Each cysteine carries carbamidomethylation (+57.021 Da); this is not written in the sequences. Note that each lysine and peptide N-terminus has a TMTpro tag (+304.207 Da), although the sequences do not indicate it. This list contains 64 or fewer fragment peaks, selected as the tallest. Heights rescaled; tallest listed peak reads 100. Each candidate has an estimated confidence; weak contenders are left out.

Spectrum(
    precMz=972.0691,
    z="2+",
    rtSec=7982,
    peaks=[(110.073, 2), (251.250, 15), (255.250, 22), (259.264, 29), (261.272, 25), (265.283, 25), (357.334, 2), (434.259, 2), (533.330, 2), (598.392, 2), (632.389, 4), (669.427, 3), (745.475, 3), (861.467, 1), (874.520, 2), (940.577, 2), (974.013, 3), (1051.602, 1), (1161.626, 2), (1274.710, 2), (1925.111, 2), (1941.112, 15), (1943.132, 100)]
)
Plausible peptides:
- EVVLEEGTIAFK (0.90)
Precursor error: -1.8 ppm
Residues whose order the peaks leave open: G7-T8, F11-K12
Fragment assignments:
1943.132 → p+
632.389 → b3+
745.475 → b4+
669.427 → y3+
598.392 → y2+
874.520 → b5+
1161.626 → b8+
533.330 → b2+
940.577 → y6+
434.259 → b1+
1274.710 → b9+
1051.602 → y7-H2O+

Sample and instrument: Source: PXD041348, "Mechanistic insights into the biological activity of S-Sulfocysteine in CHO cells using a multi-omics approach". The sample under study is from Cricetulus griseus. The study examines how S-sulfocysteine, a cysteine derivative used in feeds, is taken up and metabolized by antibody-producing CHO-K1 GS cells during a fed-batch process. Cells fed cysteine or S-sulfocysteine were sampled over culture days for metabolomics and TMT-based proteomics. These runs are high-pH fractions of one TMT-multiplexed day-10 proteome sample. The protein sample was treated with trypsin for digestion. Instrument = timsTOF Pro.